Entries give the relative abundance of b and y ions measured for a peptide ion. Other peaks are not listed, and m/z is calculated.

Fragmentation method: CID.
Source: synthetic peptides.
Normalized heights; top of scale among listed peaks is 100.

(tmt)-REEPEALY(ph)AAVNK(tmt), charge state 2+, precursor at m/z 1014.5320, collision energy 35
[
mass=376.2757;height=10 y(1)
mass=386.2713;height=13 b(1)
mass=487.7491;height=3 y(6)²⁺
mass=490.3187;height=12 y(2)
mass=515.3139;height=15 b(2)
mass=589.3871;height=5 y(3)
mass=644.3565;height=40 b(3)
mass=649.3050;height=1 b(8)²⁺
mass=660.4242;height=8 y(4)
mass=684.8235;height=1 b(9)²⁺
mass=720.3421;height=1 b(10)²⁺
mass=731.4613;height=7 y(5)
mass=741.4092;height=2 b(4)
mass=769.8763;height=2 b(11)²⁺
mass=821.9000;height=2 y(12)²⁺
mass=826.8978;height=2 b(12)²⁺
mass=870.4518;height=28 b(5)
mass=941.4890;height=9 b(6)
mass=974.4910;height=100 y(6)
mass=1054.5730;height=8 b(7)
mass=1087.5751;height=7 y(7)
mass=1158.6122;height=21 y(8)
mass=1287.6548;height=8 y(9)
mass=1297.6027;height=5 b(8)
mass=1368.6398;height=4 b(9)
mass=1384.7075;height=41 y(10)
mass=1439.6769;height=5 b(10)
mass=1513.7501;height=2 y(11)
mass=1538.7454;height=10 b(11)
mass=1642.7927;height=1 y(12)
mass=1652.7882;height=6 b(12)
]

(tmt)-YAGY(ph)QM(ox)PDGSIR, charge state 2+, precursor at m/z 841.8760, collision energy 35
[
mass=288.2030;height=3 y(2)
mass=375.2350;height=3 y(3)
mass=393.2336;height=18 b(1)
mass=432.2565;height=100 y(4)
mass=464.2707;height=15 b(2)
mass=521.2921;height=4 b(3)
mass=547.2834;height=1 y(5)
mass=644.3362;height=20 y(6)
mass=645.7629;height=6 y(11)²⁺
mass=764.3218;height=8 b(4)
mass=791.3716;height=7 y(7)
mass=892.3804;height=12 b(5)
mass=919.4302;height=2 y(8)
mass=1039.4158;height=20 b(6)
mass=1136.4685;height=2 b(7)
mass=1162.4598;height=2 y(9)
mass=1219.4813;height=11 y(10)
mass=1251.4955;height=65 b(8)
mass=1290.5184;height=10 y(11)
mass=1308.5170;height=2 b(9)
mass=1508.6331;height=3 b(11)
]

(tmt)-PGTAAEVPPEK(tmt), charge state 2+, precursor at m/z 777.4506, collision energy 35
[
mass=376.2757;height=11 y(1)
mass=384.2444;height=2 b(2)
mass=485.2921;height=7 b(3)
mass=505.3183;height=3 y(2)
mass=556.3292;height=8 b(4)
mass=602.3711;height=9 y(3)
mass=627.3663;height=10 b(5)
mass=699.4238;height=100 y(4)
mass=756.4089;height=50 b(6)
mass=798.4922;height=14 y(5)
mass=855.4774;height=66 b(7)
mass=927.5349;height=5 y(6)
mass=952.5301;height=2 b(8)
mass=998.5720;height=8 y(7)
mass=1069.6091;height=4 y(8)
mass=1170.6567;height=1 y(9)
mass=1178.6255;height=5 b(10)
mass=1227.6782;height=1 y(10)
]

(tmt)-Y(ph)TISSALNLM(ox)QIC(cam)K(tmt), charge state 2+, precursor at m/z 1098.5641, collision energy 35
[
mass=376.2757;height=27 y(1)
mass=473.1999;height=23 b(1)
mass=536.3064;height=41 y(2)
mass=574.2476;height=10 b(2)
mass=576.3093;height=1 y(7)²⁺
mass=632.8514;height=28 y(8)²⁺
mass=649.3904;height=22 y(3)
mass=668.3699;height=5 y(9)²⁺
mass=687.3316;height=19 b(3)
mass=711.8859;height=4 y(10)²⁺
mass=755.4020;height=1 y(11)²⁺
mass=774.3636;height=10 b(4)
mass=777.4490;height=29 y(4)
mass=861.3957;height=19 b(5)
mass=862.4678;height=5 y(13)²⁺
mass=924.4844;height=29 y(5)
mass=932.4328;height=13 b(6)
mass=1037.5685;height=25 y(6)
mass=1045.5168;height=100 b(7)
mass=1151.6115;height=36 y(7)
mass=1159.5598;height=31 b(8)
mass=1264.6954;height=23 y(8)
mass=1272.6438;height=41 b(9)
mass=1335.7325;height=18 y(9)
mass=1419.6792;height=15 b(10)
mass=1422.7646;height=13 y(10)
mass=1509.7966;height=19 y(11)
mass=1547.7378;height=9 b(11)
mass=1622.8807;height=7 y(12)
mass=1660.8219;height=18 b(12)
mass=1723.9283;height=10 y(13)
mass=1820.8525;height=8 b(13)
]

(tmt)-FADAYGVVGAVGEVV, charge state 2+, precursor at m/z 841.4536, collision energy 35
[
mass=377.2386;height=5 b(1)
mass=403.2187;height=19 y(4)
mass=448.2757;height=10 b(2)
mass=502.2871;height=14 y(5)
mass=563.3027;height=14 b(3)
mass=630.3457;height=38 y(7)
mass=634.3398;height=14 b(4)
mass=729.4141;height=52 y(8)
mass=797.4031;height=43 b(5)
mass=854.4246;height=10 b(6)
mass=885.5040;height=19 y(10)
mass=953.4930;height=90 b(7)
mass=1048.5674;height=10 y(11)
mass=1052.5614;height=100 b(8)
mass=1109.5829;height=14 b(9)
mass=1180.6200;height=62 b(10)
mass=1279.6884;height=57 b(11)
mass=1336.7098;height=10 b(12)
mass=1465.7524;height=5 b(13)
]

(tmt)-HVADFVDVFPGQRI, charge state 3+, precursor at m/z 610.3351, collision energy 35
[
mass=285.6715;height=13 y(5)²⁺
mass=288.2030;height=2 y(2)
mass=326.6844;height=3 b(4)²⁺
mass=359.2057;height=11 y(6)²⁺
mass=400.2186;height=15 b(5)²⁺
mass=416.2616;height=2 y(3)
mass=449.7528;height=18 b(6)²⁺
mass=466.2975;height=2 b(2)
mass=473.2831;height=6 y(4)
mass=507.2663;height=90 b(7)²⁺
mass=537.3347;height=2 b(3)
mass=556.8005;height=69 b(8)²⁺
mass=570.3358;height=100 y(5)
mass=589.3218;height=1 y(10)²⁺
mass=630.3347;height=55 b(9)²⁺
mass=652.3616;height=4 b(4)
mass=678.8611;height=6 b(10)²⁺
mass=707.3718;height=2 b(11)²⁺
mass=717.4042;height=41 y(6)
mass=771.4011;height=5 b(12)²⁺
mass=799.4300;height=6 b(5)
mass=816.4727;height=6 y(7)
mass=849.4517;height=1 b(13)²⁺
mass=898.4984;height=4 b(6)
mass=931.4996;height=14 y(8)
mass=1013.5254;height=5 b(7)
mass=1112.5938;height=6 b(8)
mass=1259.6622;height=3 b(9)
]

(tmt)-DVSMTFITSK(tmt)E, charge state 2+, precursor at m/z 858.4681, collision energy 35
[
mass=345.1971;height=68 b(1)
mass=444.2656;height=32 b(2)
mass=505.3183;height=22 y(2)
mass=531.2976;height=45 b(3)
mass=592.3503;height=40 y(3)
mass=593.3230;height=14 y(8)²⁺
mass=636.8390;height=1 y(9)²⁺
mass=662.3381;height=37 b(4)
mass=693.3980;height=92 y(4)
mass=763.3857;height=51 b(5)
mass=784.9415;height=100 b(10)²⁺
mass=806.4821;height=59 y(5)
mass=910.4542;height=50 b(6)
mass=953.5505;height=55 y(6)
mass=1023.5382;height=54 b(7)
mass=1054.5981;height=58 y(7)
mass=1124.5859;height=19 b(8)
mass=1185.6387;height=24 y(8)
mass=1211.6179;height=6 b(9)
mass=1272.6707;height=49 y(9)
mass=1371.7391;height=25 y(10)
]